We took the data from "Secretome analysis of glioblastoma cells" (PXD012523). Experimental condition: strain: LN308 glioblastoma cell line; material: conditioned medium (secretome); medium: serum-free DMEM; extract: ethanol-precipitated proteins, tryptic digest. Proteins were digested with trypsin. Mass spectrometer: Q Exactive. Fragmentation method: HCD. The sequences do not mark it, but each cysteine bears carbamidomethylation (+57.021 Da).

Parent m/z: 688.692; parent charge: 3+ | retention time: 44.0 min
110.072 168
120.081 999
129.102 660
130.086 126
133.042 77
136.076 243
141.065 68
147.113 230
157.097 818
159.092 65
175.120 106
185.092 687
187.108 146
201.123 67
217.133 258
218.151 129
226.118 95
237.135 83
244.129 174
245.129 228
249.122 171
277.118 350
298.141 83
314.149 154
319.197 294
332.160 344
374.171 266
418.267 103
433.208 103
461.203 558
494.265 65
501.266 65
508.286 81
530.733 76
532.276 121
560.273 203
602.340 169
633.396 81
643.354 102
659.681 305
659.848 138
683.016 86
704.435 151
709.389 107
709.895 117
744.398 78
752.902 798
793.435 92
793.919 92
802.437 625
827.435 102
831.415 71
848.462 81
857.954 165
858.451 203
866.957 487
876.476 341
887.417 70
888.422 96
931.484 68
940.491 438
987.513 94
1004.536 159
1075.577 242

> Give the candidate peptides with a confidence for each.
SPFEVSVDKAQGDASKVTAK
Chance of being right: 99%

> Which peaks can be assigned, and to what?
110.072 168 unassigned
120.081 999 F immonium
129.102 660 y1-H2O+
130.086 126 y1-NH3+
133.042 77 unassigned
136.076 243 unassigned
141.065 68 unassigned
147.113 230 y1+
157.097 818 a2+
159.092 65 unassigned
175.120 106 unassigned
185.092 687 b2+
187.108 146 int(VS)
201.123 67 y2-NH3+
217.133 258 int(PF-CO)
218.151 129 y2+
226.118 95 unassigned
237.135 83 unassigned
244.129 174 int(DK)
245.129 228 int(PF)
249.122 171 int(FE-CO)
277.118 350 int(FE)
298.141 83 unassigned
314.149 154 b3-H2O+
319.197 294 y3+
332.160 344 b3+
374.171 266 int(PFE)
418.267 103 y4+
433.208 103 a4+
461.203 558 b4+
494.265 65 y10-NH3++
501.266 65 unassigned
508.286 81 unassigned
530.733 76 unassigned
532.276 121 a5+
560.273 203 b5+
602.340 169 y12++
633.396 81 y6+
643.354 102 unassigned
659.681 305 y19+++
659.848 138 y13++
683.016 86 parent-NH3+++
704.435 151 y7+
709.389 107 y14++
709.895 117 y14++ isotope
744.398 78 y15-NH3++
752.902 798 y15++
793.435 92 y16-H2O++
793.919 92 y16-NH3++
802.437 625 y16++
827.435 102 unassigned
831.415 71 unassigned
848.462 81 unassigned
857.954 165 y17-H2O++
858.451 203 y17-H2O++ isotope
866.957 487 y17++
876.476 341 y9+
887.417 70 unassigned
888.422 96 unassigned
931.484 68 y18-H2O++
940.491 438 y18++
987.513 94 y10-NH3+
1004.536 159 y10+
1075.577 242 y11+